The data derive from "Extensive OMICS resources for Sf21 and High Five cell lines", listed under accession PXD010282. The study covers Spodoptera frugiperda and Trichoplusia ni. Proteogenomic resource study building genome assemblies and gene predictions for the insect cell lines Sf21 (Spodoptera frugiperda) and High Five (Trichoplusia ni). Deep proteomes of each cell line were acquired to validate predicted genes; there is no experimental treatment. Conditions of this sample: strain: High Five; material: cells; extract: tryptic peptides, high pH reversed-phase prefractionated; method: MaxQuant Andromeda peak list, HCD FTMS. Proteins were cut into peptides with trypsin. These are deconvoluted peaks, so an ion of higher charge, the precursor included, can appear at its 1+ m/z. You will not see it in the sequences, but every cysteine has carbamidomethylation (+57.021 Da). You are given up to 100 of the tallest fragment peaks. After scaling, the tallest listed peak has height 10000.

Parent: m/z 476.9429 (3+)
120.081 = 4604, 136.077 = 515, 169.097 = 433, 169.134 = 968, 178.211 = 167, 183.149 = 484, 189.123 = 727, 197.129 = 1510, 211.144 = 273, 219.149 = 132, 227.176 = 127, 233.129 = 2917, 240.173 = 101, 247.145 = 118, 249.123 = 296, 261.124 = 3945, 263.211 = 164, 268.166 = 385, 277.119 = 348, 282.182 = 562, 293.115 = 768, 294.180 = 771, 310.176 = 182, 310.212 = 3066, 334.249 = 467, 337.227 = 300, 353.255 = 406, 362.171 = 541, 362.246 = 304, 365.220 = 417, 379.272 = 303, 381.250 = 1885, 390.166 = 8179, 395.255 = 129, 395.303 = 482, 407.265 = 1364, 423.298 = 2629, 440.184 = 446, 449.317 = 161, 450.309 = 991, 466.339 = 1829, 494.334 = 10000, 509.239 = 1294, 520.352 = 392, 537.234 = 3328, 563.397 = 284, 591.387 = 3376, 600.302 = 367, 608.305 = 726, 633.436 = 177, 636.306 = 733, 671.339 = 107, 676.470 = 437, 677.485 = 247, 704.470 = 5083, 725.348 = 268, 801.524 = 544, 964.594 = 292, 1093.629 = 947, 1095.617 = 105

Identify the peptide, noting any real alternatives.
#1 PVLLAPIPYEFVA (confidence 99%)

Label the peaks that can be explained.
120.081 (immonium F); 136.077 (immonium Y); 169.097 (AP internal); 169.134 (a2); 183.149 (PI-CO internal); 189.123 (y2); 197.129 (b2); 211.144 (PI internal); 219.149 (FV-CO internal); 227.176 (LL internal); 233.129 (PY-CO internal); 247.145 (FV internal); 249.123 (EF-CO internal); 261.124 (PY internal); 277.119 (EF internal); 282.182 (LAP internal); 293.115 (YE internal); 310.212 (b3); 390.166 (PYE internal); 395.303 (a4); 423.298 (b4); 440.184 (YEF internal); 466.339 (a5); 494.334 (b5); 537.234 (PYEF internal); 591.387 (b6); 600.302 (PIPYE internal); 636.306 (PYEFV internal); 704.470 (b7); 725.348 (y6); 801.524 (b8); 964.594 (b9); 1093.629 (b10)

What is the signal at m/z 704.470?
Ion b7 is the peak at m/z 704.470: the first 7 residues (PVLLAPI), charge 1+.

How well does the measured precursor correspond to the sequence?
Calculated m/z 476.9428 implies an error of +0.3 ppm.